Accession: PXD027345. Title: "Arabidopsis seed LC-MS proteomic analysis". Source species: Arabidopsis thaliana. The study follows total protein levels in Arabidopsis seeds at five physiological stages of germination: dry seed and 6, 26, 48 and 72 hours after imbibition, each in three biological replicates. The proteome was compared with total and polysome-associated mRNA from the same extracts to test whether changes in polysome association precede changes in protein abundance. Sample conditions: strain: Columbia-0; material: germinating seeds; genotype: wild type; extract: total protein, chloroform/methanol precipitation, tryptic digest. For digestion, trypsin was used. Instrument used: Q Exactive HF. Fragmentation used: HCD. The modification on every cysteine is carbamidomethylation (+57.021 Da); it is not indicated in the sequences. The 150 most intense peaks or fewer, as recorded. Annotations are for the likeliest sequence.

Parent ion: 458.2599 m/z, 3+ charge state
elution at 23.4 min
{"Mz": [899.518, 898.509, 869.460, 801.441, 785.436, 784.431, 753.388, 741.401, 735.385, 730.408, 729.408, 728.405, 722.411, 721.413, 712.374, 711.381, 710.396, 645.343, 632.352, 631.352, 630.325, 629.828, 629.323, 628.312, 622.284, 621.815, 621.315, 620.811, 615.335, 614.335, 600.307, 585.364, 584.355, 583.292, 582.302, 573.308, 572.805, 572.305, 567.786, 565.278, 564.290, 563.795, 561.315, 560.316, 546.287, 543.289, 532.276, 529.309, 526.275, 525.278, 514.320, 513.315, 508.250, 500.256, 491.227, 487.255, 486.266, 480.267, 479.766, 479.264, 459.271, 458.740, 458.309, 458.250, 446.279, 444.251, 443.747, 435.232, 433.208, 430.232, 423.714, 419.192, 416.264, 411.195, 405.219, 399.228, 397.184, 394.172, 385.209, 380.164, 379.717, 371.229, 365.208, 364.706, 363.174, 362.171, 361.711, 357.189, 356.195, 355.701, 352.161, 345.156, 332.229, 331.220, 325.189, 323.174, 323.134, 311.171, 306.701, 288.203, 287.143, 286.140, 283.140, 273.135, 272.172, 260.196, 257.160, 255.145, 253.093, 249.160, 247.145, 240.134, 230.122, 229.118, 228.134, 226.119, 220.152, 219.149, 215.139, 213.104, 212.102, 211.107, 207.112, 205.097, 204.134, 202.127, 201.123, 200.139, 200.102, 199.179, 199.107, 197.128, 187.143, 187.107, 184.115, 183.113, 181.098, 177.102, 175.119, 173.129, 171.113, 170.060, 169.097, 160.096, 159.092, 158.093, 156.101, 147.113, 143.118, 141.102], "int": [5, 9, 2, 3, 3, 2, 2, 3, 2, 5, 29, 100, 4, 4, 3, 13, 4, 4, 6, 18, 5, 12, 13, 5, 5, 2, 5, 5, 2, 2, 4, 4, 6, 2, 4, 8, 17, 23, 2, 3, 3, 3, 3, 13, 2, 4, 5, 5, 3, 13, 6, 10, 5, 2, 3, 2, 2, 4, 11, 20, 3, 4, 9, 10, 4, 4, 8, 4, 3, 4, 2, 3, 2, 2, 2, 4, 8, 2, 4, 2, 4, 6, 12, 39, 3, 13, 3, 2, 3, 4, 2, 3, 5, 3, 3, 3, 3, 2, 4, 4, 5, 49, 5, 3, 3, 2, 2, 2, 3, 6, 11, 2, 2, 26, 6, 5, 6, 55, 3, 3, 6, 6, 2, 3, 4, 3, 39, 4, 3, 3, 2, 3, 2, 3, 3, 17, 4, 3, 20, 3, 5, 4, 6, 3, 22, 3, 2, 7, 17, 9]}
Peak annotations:
- y1, 147.113
- y2, 204.134
- y3, 332.229
- y5, 560.316
- y6, 631.352
- y7, 728.405
- y7²⁺, 364.706
- y9, 898.509
- b2, 247.145
- b3, 362.171
- b5, 532.276
- y2-NH3, 187.107
- y5-NH3, 543.289
- y7-NH3, 711.381
- y7-NH3²⁺, 356.195
- a2, 219.149
- int(PAN), 283.140
- int(DIG), 286.140
- int(NNK), 357.189
- int(VDIG), 385.209
- int(PANN), 397.184
- int(PANNK), 525.278
- int(PANNKG), 582.302
- a2+i, 220.152
- int(DIG)+i, 287.143
- b3+i, 363.174
- y7²⁺+i, 365.208
- y5+i, 561.315
- y6+i, 632.352
- y7+i, 729.408
- y7+2i, 730.408
- y9+i, 899.518
Sequences that fit:
1. FVDIGIPANNKGK (0.99)
Elemental formula: C62H101N17O18 | Precursor mass error: +5.0 ppm | Measured neutral mass: 1371.758 Da